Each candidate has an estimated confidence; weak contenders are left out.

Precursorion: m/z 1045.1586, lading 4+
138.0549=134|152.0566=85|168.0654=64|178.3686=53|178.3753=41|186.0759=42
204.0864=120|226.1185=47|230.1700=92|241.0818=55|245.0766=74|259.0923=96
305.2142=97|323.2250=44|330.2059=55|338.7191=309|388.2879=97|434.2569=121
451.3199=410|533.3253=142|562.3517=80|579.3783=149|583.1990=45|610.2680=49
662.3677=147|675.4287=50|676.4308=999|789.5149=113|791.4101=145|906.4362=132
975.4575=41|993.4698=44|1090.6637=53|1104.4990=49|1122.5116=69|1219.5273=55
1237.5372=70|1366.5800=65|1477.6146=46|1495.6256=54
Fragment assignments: y1 +K[TMTpro] at 451.32; y2 +Q at 579.38; y3 +P at 676.43; y3++ at 338.72; y4 +I at 789.51; b1 +[TMTpro]-E at 434.26; b2 +V at 533.33; b3 +E at 662.37; b4 +E at 791.41; b5 +D at 906.44; b6 +S at 993.47; b7 +E at 1122.51; b8 +D at 1237.54; b9 +E at 1366.58; b10 +E at 1495.63; y2-NH3 at 562.35; y3-NH3++ at 330.21; b6-H2O at 975.46; b7-H2O at 1104.50; b8-H2O at 1219.53; b10-H2O at 1477.61; int(PQ) at 226.12; int(EE-H2O) at 241.08; int(ED) at 245.08; int(EE) at 259.09; tag ion at 305.21
Leading candidate: [TMTpro]-EVEEDSEDEEM[Oxidation]S[Phospho]EDEDDS[Phospho]S[Phospho]GEEEVVIPQK[TMTpro] 85%
Mods: a TMTpro tag on the N-terminus, oxidation on M11, phosphorylation on S12, phosphorylation on S18, phosphorylation on S19 and a TMTpro tag on K29; Calculated mass: 4176.6077 Da; Precursor error: -0.6 ppm; Intensity explained: 79%; Cleavages seen: 14 of 28; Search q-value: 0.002; Source protein: Nucleolin (Ncl, P09405); Neutral mass: 4176.605 Da; Order not fixed by the main ion series: M11-V25

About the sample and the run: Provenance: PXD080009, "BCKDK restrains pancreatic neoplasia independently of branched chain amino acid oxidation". Species: Mus musculus. Recorded for this sample: material: pancreas tissue; extract: phosphopeptide enrichment (Fe-NTA). Peptides were produced with trypsin as the protease. The instrument was Orbitrap Fusion Lumos, and the fragmentation method was HCD.